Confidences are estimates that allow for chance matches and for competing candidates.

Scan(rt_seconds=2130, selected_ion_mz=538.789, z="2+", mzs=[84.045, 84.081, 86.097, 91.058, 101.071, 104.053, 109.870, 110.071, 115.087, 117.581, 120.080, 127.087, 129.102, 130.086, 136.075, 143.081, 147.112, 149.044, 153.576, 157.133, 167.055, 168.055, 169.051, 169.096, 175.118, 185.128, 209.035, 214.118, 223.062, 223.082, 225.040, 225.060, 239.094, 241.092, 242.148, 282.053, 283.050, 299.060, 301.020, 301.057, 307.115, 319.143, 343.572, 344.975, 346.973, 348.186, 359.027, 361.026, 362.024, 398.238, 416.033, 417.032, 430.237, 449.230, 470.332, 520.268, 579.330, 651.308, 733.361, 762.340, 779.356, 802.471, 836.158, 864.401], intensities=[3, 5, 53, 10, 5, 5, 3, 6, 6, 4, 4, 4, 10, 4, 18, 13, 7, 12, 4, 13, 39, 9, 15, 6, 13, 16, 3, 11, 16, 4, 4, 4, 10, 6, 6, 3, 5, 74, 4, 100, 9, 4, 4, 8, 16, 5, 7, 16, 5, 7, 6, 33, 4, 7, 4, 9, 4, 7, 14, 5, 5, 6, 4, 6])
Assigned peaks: 147.112: y1; 348.186: y4; 449.230: y5; 520.268: y6; 651.308: y7; 779.356: y8; 185.128: b2; 129.102: y1-H2O; 130.086: y1-NH3; 762.340: y8-NH3; 157.133: a2; 84.045: imm(Q-NH3); 84.081: imm(K-NH3); 86.097: imm(L/I); 101.071: imm(Q); 104.053: imm(M)
Assignment: ALIQMATGSGK [99%]
Mods: none
Calculated mass: 1075.5696 Da
Explained intensity: 22%
Bonds covered: 7 of 10
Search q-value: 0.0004
Protein's organism: Nitrospira moscoviensis
Order taken from the database: A1-L2, G8-G10

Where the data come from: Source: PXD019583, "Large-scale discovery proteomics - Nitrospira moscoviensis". Sample species: Nitrospira moscoviensis. The sample: run type: fraction series; strain: M-1; genome: NZ_CP011801.1; material: cells; medium: NOB mineral salts medium with nitrite; setting: membrane bioreactor, steady state; extract: soluble protein fraction, high pH reversed-phase fractionated; fraction: high pH fraction 8. The digestion used trypsin. The spectra were recorded on Q Exactive.